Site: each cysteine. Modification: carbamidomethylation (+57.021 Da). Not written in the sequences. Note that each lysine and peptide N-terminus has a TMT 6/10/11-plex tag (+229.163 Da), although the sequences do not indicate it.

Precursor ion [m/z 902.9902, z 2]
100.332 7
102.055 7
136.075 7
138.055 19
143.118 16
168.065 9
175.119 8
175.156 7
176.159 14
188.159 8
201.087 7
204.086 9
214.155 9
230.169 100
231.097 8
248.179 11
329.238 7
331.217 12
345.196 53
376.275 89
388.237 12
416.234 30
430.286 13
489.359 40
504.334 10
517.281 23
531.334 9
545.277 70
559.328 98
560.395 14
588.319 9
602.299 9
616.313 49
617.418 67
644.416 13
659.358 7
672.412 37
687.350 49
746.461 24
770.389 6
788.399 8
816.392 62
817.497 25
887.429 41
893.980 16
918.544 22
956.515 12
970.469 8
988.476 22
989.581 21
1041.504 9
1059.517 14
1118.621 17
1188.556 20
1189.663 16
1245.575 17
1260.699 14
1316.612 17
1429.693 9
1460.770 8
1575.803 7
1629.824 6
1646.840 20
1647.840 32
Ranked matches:
  DAEAAEATAEGALK (prob. 0.99)
PTMs: only the fixed ones; Chemical formula: C71[13C]8H131N17[15N]2O28; Theoretical neutral mass: 1803.9620 Da; Error: +2.1 ppm; Bonds covered: 13 of 13; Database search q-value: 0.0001; Protein's organism: Homo sapiens; Precursor neutral mass: 1803.966 Da
Peak identities:
376.28,y1
489.36,y2
560.40,y3
617.42,y4
746.46,y5
817.50,y6
918.54,y7
989.58,y8
1118.62,y9
1189.66,y10
1260.70,y11
1460.77,y13
345.20,b1
416.23,b2
545.28,b3
616.31,b4
687.35,b5
816.39,b6
887.43,b7
988.48,b8
1059.52,b9
1188.56,b10
1245.58,b11
1316.61,b12
1429.69,b13
970.47,b8-H2O
1041.50,b9-H2O
388.24,a2
517.28,a3
588.32,a4
659.36,a5
788.40,a6
893.98,p-H2O++
201.09,internal-AE
102.06,E immonium
230.17,whole tag

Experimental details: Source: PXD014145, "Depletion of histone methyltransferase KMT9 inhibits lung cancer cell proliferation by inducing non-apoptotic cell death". Sample: Homo sapiens. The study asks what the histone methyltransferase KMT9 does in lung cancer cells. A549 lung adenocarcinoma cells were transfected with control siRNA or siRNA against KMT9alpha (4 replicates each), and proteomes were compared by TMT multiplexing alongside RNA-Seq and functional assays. Sample details: strain: A549; material: cells; time: 3 days after transfection; medium: DMEM with 10% fetal calf serum; mixed conditions: siControl and siKMT9alpha knock-down, 4 replicates each. The proteins had been digested by trypsin. Instrument: Q Exactive (fragmentation by HCD).